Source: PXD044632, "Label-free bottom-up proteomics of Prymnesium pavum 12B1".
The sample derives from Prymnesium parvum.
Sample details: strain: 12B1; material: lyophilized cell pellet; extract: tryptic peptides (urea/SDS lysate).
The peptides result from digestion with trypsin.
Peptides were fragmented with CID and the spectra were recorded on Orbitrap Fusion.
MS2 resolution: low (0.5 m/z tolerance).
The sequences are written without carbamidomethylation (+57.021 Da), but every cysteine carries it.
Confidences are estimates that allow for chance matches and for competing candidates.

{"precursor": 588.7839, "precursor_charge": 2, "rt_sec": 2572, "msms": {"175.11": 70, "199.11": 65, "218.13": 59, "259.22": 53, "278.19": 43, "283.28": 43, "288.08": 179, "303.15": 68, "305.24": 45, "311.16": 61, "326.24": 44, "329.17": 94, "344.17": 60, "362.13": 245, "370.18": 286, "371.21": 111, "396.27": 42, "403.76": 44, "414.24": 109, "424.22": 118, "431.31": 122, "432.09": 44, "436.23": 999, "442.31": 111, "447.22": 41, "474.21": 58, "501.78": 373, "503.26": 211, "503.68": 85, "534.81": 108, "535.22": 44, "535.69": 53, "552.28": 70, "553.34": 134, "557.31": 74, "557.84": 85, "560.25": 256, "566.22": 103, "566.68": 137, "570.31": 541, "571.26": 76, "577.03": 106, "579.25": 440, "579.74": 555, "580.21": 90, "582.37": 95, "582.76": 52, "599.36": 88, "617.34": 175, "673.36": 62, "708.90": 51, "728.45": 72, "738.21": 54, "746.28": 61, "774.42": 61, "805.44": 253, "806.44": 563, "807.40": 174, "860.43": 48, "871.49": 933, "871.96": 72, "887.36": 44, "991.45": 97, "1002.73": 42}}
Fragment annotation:
303.15  y2+
431.31  y3+
560.25  y4+
673.36  y5+
774.42  y6+
871.49  y7+
436.23  y7++
501.78  y8++
617.34  b6+
746.28  b7+
414.24  y3-NH3+
288.08  b3-H2O+
599.36  b6-H2O+
728.45  b7-H2O+
278.19  a3+
579.74  p-H2O++
Matches: {"SSMPTLEQQR": "99%"}
PTMs: none
Monoisotopic mass: 1175.5605 Da
Bond coverage: 7 of 9
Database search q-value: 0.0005
Protein: UspA domain-containing protein (AB1Y20_006659, A0AB34IYE3)
Organism: Prymnesium parvum
Observed mass: 1175.553 Da
Residues the ladder does not order: Q9-R10